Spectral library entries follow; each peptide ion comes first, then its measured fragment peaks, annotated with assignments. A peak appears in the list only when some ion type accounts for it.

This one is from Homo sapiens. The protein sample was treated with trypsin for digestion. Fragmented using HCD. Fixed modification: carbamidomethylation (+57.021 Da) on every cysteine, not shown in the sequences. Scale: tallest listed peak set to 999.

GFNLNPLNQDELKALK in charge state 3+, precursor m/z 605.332
Masse 120.08 Int. 715 [imm. F]
Masse 129.10 Int. 158 [y1-H2O]
Masse 130.09 Int. 50 [y1-NH3]
Masse 147.11 Int. 160 [y1]
Masse 177.10 Int. 999 [a2]
Masse 200.14 Int. 153 [int KA]
Masse 205.10 Int. 305 [b2]
Masse 228.13 Int. 309 [int NL]
Masse 291.15 Int. 35 [a3]
Masse 319.14 Int. 343 [b3]
Masse 325.19 Int. 124 [int LNP]
Masse 331.24 Int. 119 [y3]
Masse 342.18 Int. 57 [int NLN]
Masse 404.23 Int. 134 [a4]
Masse 432.23 Int. 47 [b4]
Masse 459.33 Int. 40 [y4]
Masse 529.25 Int. 58 [b5-NH3]
Masse 568.27 Int. 41 [int PLNQD]
Masse 634.87 Int. 287 [y11 2+]
Masse 691.88 Int. 185 [y12 2+]
Masse 701.47 Int. 34 [y6]
Masse 748.43 Int. 51 [y13 2+]
Masse 796.95 Int. 40 [y14-NH3 2+]
Masse 805.45 Int. 139 [y14 2+]
Masse 816.47 Int. 46 [y7]
Masse 944.55 Int. 34 [y8]
Masse 1058.59 Int. 171 [y9]
Masse 1268.73 Int. 118 [y11]
Assignment confidence: 99%

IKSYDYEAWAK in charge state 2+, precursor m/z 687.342
Masse 129.10 Int. 999 [y1-H2O]
Masse 130.09 Int. 22 [y1-NH3]
Masse 136.08 Int. 13 [imm. Y]
Masse 147.11 Int. 33 [y1]
Masse 159.09 Int. 13 [imm. W]
Masse 200.14 Int. 12 [y2-H2O]
Masse 218.15 Int. 61 [y2]
Masse 224.17 Int. 16 [b2-H2O]
Masse 225.16 Int. 21 [b2-NH3]
Masse 242.19 Int. 315 [b2]
Masse 311.21 Int. 19 [b3-H2O]
Masse 329.22 Int. 70 [b3]
Masse 404.23 Int. 55 [y3]
Masse 475.27 Int. 78 [y4]
Masse 607.31 Int. 55 [b5]
Masse 767.38 Int. 120 [y6]
Masse 882.40 Int. 56 [y7]
Masse 1045.46 Int. 99 [y8]
Masse 1132.50 Int. 612 [y9]
Assignment confidence: 99%

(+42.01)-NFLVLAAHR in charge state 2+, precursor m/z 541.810
Masse 120.08 Int. 858 [imm. F]
Masse 175.12 Int. 369 [y1]
Masse 304.13 Int. 760 [b2]
Masse 383.21 Int. 153 [y3]
Masse 417.21 Int. 647 [b3]
Masse 454.25 Int. 340 [y4]
Masse 516.29 Int. 551 [b4]
Masse 567.34 Int. 999 [y5]
Masse 666.40 Int. 593 [y6]
Masse 779.49 Int. 149 [y7]
Assignment confidence: 99%

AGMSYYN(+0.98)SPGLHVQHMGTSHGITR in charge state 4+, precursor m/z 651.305
Masse 110.07 Int. 206 [imm. H]
Masse 136.08 Int. 999 [imm. Y]
Masse 175.12 Int. 128 [y1]
Masse 191.08 Int. 67 [int MS-CO]
Masse 219.08 Int. 103 [int MS]
Masse 223.11 Int. 547 [int SY-CO]
Masse 233.09 Int. 57 [int SY-H2O]
Masse 251.10 Int. 248 [int SY]
Masse 258.09 Int. 60 [int GMS-H2O]
Masse 260.11 Int. 67 [b3]
Masse 276.10 Int. 65 [int GMS]
Masse 279.10 Int. 195 [int YN(+0.98)]
Masse 299.14 Int. 336 [int YY-CO]
Masse 327.13 Int. 56 [int YY]
Masse 329.13 Int. 71 [b4-H2O]
Masse 347.14 Int. 135 [b4]
Masse 414.72 Int. 48 [y8 2+]
Masse 446.27 Int. 215 [y4]
Masse 480.24 Int. 153 [y9 2+]
Masse 504.30 Int. 64 [int PGLHV]
Masse 544.28 Int. 70 [y15 3+]
Masse 548.77 Int. 67 [y10 2+]
Masse 576.63 Int. 534 [y16 3+]
Masse 583.33 Int. 153 [y5]
Masse 604.29 Int. 123 [y11-NH3 2+]
Masse 605.64 Int. 433 [y17 3+]
Masse 643.99 Int. 159 [y18 3+]
Masse 644.32 Int. 245 [y18 3+ 13C]
Masse 662.33 Int. 192 [y12 2+]
Masse 670.36 Int. 188 [y6]
Masse 698.34 Int. 148 [y19 3+]
Masse 698.67 Int. 331 [y19 3+ 13C]
Masse 730.86 Int. 276 [y13 2+]
Masse 781.71 Int. 108 [y21 3+]
Masse 815.91 Int. 219 [y15 2+]
Masse 828.43 Int. 497 [y8]
Masse 855.93 Int. 116 [y16-NH3 2+]
Masse 864.44 Int. 729 [y16 2+]
Masse 899.45 Int. 71 [y17-NH3 2+]
Masse 907.96 Int. 522 [y17 2+]
Masse 956.47 Int. 125 [y18-H2O 2+]
Masse 959.48 Int. 274 [y9]
Masse 965.47 Int. 473 [y18 2+]
Masse 1047.00 Int. 219 [y19 2+]
Masse 1096.53 Int. 161 [y10]
Masse 1224.59 Int. 166 [y11]
Masse 1323.65 Int. 58 [y12]
Assignment confidence: 99%